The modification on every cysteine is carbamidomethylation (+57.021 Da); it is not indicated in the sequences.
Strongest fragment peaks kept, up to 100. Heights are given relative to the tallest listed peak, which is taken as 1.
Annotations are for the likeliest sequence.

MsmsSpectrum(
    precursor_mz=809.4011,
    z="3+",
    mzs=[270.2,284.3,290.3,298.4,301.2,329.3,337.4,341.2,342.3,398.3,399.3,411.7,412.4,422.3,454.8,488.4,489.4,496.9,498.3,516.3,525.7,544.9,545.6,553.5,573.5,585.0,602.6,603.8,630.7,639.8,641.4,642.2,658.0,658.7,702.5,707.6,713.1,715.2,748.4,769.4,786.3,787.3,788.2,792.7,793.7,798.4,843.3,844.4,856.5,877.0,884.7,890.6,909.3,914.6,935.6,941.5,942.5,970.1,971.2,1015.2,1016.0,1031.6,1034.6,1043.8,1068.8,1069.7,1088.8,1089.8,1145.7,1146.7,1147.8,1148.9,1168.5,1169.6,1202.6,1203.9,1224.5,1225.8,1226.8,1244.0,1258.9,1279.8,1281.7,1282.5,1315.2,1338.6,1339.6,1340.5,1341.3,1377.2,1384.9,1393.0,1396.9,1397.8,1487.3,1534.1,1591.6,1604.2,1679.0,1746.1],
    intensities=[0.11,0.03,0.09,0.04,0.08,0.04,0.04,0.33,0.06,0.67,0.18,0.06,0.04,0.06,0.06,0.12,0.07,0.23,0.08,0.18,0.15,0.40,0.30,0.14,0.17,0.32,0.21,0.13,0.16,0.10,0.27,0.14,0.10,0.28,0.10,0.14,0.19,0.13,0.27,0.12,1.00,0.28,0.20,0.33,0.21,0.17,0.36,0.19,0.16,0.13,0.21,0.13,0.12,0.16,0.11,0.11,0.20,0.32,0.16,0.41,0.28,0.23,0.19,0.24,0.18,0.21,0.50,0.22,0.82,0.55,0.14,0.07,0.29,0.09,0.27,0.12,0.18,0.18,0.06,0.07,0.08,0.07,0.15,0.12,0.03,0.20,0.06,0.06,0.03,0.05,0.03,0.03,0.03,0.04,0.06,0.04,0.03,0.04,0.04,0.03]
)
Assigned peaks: nothing assigned
Top hit: none found

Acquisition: In terms of species, the sample is from Mus musculus. Sample conditions: material: bone marrow-derived macrophages; extract: antibody immunoprecipitate, in-gel trypsin/LysC digest. Digestion of the proteins employed trypsin. The spectra were recorded on Q Exactive. Fragment m/z values are accurate only to about 0.5.